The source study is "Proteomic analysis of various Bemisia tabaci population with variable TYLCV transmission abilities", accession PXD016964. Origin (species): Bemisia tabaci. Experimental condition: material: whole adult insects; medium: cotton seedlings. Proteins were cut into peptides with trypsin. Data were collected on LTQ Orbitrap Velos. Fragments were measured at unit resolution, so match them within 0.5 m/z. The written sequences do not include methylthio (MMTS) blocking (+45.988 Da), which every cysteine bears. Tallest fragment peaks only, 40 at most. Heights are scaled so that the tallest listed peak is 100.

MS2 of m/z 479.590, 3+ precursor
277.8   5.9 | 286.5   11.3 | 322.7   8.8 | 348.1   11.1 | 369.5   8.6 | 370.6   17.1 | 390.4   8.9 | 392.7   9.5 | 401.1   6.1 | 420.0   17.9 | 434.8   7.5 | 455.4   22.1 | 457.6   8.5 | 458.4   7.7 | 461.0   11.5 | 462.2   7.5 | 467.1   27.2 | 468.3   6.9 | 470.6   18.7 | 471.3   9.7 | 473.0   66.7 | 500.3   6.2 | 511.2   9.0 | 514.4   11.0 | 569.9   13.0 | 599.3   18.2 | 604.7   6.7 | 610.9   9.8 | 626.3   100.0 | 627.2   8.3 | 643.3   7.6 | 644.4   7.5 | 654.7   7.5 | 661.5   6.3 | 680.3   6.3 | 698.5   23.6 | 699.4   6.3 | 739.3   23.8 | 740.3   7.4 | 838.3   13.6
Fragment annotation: 511.2 y4 | 739.3 y6 +LD | 370.6 y6^2+ | 838.3 y7 +V | 420.0 y7^2+ | 569.9 y10^2+ +NSV | 500.3 b5 | 599.3 b6 +V | 698.5 b7 +V | 680.3 b7-H2O | 626.3 y11^2+ or y5 | 699.4 b7 13C | 740.3 y6 13C
Candidates:
  GKINSVVLDSCKK	secure
Calculated mass: 1435.7527 Da
Share of listed intensity explained: 44%
Cleavages seen: 5 of 12
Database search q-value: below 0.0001
Observed mass: 1435.748 Da
Order taken from the database: G1-I3, N4-S5, L8-D9, S10-K13